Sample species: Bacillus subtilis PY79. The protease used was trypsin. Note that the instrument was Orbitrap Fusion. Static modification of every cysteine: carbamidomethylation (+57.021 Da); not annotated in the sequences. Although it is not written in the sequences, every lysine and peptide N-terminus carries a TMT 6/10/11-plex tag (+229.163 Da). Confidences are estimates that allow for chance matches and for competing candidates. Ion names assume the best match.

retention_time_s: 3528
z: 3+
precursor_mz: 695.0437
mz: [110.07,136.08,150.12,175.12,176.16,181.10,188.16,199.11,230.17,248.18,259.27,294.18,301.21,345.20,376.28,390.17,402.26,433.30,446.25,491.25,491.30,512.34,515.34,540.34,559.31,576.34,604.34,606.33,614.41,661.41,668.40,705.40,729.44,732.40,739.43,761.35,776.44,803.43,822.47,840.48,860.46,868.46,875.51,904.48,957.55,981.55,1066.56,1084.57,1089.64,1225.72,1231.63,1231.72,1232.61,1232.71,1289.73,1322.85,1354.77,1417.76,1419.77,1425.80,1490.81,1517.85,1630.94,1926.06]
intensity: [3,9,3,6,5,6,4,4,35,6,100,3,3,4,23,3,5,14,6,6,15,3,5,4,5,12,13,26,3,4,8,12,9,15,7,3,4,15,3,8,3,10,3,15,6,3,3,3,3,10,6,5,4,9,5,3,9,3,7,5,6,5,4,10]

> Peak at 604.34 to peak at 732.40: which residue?
Here the gap is 128.06, a match for glutamine (Q) with its residue mass of 128.06.

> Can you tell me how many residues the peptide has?
It has 14 residues.

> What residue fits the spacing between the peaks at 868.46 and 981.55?
The gap amounts to 113.09; the matching residue is leucine or isoleucine (L/I) at residue mass 113.08.

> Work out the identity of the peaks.
y1 376.28
y2 491.30
y3 606.33
y4 705.40
y5 868.46
y6 981.55
b2 491.25
b3 604.34
b4 732.40
b5 803.43
b6 904.48
b3-CH4SO 540.34
b4-CH4SO 668.40
b5-CH4SO 739.43
b6-CH4SO 840.48
b8-H2O 1084.57
a3 576.34
imm. Y 136.08
whole tag 230.17

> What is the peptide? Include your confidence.
M(ox)NIQATPTIYVN(deam)DK [firm]

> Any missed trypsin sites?
It has none.

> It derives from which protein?
Disulfide bond formation protein D (bdbD, O32218), residues 187 to 200.

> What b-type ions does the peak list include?
b2, b3, b4, b5 and b6.

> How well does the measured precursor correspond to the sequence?
m/z calculated: 695.0430. Resulting error: +1.0 ppm.